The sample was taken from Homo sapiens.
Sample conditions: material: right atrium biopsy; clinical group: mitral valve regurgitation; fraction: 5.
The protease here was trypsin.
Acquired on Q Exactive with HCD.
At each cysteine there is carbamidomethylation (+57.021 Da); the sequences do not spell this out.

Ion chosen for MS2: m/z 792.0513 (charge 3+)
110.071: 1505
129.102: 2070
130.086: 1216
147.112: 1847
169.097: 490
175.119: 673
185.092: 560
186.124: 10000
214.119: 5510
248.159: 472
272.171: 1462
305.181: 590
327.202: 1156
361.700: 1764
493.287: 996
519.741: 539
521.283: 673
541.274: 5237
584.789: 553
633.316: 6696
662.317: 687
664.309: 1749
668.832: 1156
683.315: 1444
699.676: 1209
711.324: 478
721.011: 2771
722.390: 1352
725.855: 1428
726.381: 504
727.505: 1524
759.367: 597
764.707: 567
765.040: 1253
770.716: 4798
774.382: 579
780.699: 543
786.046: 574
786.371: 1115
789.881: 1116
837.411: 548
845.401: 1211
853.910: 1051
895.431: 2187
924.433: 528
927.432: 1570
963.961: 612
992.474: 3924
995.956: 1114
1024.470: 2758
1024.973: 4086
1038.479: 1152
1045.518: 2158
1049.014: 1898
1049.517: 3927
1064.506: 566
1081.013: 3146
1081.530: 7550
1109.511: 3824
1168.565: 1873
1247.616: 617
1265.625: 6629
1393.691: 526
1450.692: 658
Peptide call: NVLGHM(ox)QQGGAPSPFDRNFGTK, probability 99%
Modified residues: oxidation on M6; Chemical formula: C102H156N32O32S; Monoisotopic mass: 2373.1284 Da; Precursor error: +1.5 ppm; Backbone bonds with an ion: 17 of 21; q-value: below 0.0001; Protein match: ATP-dependent 6-phosphofructokinase, platelet type (PFKP, Q01813); Location: 667-688; Order not shown by the fragments: N1-V2, P14-F15, R17-F19
Ions assigned: 110.071 = Imm-H; 129.102 = y1-H2O; 130.086 = y1-NH3; 147.112 = y1; 169.097 = internal AP; 185.092 = internal PS; 186.124 = a2; 214.119 = b2; 248.159 = y2; 305.181 = y3; 327.202 = b3; 361.700 = y6++; 493.287 = a5; 519.741 = b10++; 521.283 = b5; 541.274 = y9++; 584.789 = y10++; 633.316 = y11++; 668.832 = y12++; 683.315 = y19+++; 721.011 = y20+++; 722.390 = y6; 725.855 = y14++; 770.716 = prec-CH4SO+++; 786.046 = prec-H2O+++; 786.371 = prec-NH3+++; 789.881 = y15++; 837.411 = y7; 845.401 = y16-NH3++; 853.910 = y16++; 895.431 = y17-CH4SO++; 924.433 = b8; 927.432 = y17++; 963.961 = y18-CH4SO++; 992.474 = y19-CH4SO++; 995.956 = y18++; 1024.470 = y19++; 1024.973 = y19++ isotope; 1038.479 = b10; 1045.518 = b11-CH4SO; 1049.014 = y20-CH4SO++; 1049.517 = y20-CH4SO++ isotope; 1064.506 = y9-NH3; 1081.013 = y20++; 1081.530 = y9; 1109.511 = b11; 1168.565 = y10; 1247.616 = y11-H2O; 1265.625 = y11; 1393.691 = y13; 1450.692 = y14